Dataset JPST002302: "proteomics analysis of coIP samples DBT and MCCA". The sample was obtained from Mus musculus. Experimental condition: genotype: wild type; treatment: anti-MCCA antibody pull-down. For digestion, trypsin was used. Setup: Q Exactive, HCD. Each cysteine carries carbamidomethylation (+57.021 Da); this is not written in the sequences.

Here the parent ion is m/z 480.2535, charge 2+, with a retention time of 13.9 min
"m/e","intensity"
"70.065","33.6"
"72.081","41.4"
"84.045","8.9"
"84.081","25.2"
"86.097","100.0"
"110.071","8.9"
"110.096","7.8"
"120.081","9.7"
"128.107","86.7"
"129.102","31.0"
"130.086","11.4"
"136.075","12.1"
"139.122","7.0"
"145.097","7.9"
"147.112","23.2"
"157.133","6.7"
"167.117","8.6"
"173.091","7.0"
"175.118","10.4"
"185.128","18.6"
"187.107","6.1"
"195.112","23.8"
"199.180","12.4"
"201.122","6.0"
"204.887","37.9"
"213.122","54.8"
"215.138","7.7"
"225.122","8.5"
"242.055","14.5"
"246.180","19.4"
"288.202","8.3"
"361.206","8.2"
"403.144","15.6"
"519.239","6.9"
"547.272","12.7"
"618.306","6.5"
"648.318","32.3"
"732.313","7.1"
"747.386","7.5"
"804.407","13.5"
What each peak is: [(72.08, "imm(V)"), (84.08, "imm(K-NH3)"), (86.10, "imm(L/I)"), (128.11, "a1"), (129.10, "y1-H2O"), (130.09, "y1-NH3"), (145.10, "int. TA-CO"), (147.11, "y1"), (173.09, "int. TA"), (185.13, "a2"), (195.11, "b2-H2O"), (201.12, "int. VT"), (213.12, "b2"), (246.18, "y2"), (361.21, "y3"), (403.14, "int. TADD"), (547.27, "y5"), (648.32, "y6"), (747.39, "y7"), (804.41, "y8")]
Peptide candidates:
1. (ac)-LGVTADDVK 0.85
Theoretical neutral mass: 958.4971 Da | Precursor error: -4.9 ppm | Backbone bonds with an ion: 7 of 8 | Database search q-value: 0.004 | Source protein: Malate dehydrogenase, cytoplasmic (Mdh1, P14152)